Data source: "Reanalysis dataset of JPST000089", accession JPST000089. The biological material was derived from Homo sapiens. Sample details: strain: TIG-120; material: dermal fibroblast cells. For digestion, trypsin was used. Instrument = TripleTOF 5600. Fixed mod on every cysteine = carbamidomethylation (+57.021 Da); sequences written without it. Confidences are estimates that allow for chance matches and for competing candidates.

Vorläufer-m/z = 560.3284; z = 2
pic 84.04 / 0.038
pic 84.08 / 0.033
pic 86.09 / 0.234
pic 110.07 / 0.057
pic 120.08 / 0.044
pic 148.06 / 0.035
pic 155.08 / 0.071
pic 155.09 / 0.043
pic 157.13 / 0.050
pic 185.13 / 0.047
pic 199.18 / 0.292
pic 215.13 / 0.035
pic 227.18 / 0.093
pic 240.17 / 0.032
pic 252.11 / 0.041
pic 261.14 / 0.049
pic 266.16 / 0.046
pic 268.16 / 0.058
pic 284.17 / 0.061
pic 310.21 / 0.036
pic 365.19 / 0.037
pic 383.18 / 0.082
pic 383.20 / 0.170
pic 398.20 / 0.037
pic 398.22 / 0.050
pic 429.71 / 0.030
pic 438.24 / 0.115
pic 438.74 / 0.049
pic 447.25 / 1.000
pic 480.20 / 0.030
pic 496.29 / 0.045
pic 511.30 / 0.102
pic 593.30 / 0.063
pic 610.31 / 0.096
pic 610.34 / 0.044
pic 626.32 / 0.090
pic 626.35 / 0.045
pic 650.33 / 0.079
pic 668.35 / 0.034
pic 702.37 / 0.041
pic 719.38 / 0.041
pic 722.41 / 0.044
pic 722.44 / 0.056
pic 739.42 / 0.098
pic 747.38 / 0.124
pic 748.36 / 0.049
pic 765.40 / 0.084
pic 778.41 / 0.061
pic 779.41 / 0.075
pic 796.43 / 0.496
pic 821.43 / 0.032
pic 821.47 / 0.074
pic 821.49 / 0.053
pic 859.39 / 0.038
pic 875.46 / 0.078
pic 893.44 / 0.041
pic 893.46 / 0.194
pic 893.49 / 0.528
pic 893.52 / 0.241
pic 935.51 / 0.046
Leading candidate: LLPGLDLNHK [almost certain]
Chemical formula: C51H86N14O14
Calculated mass: 1118.6448 Da
Precursor mass error: -2.3 ppm
Bond coverage: 7 of 9
Source protein: Neprilysin (MME, P08473)
Position in protein: 674-683
Organism: Homo sapiens
Neutral mass: 1118.642 Da
Residues the ladder does not order: H9-K10
Marked peaks:
m/z 447.25: y8++
m/z 893.49: y8
m/z 796.43: y7
m/z 199.18: a2
m/z 86.09: imm. L/I
m/z 438.24: y8-H2O++
m/z 511.30: y4
m/z 739.42: y6
m/z 227.18: b2
m/z 626.32: y5
m/z 875.46: y8-H2O
m/z 779.41: y7-NH3
m/z 284.17: y2
m/z 778.41: y7-H2O
m/z 268.16: int(LPG)
m/z 110.07: imm. H
m/z 722.44: b7
m/z 398.22: y3
m/z 438.74: y8-NH3++
m/z 252.11: int(NH)
m/z 84.08: imm. K-NH3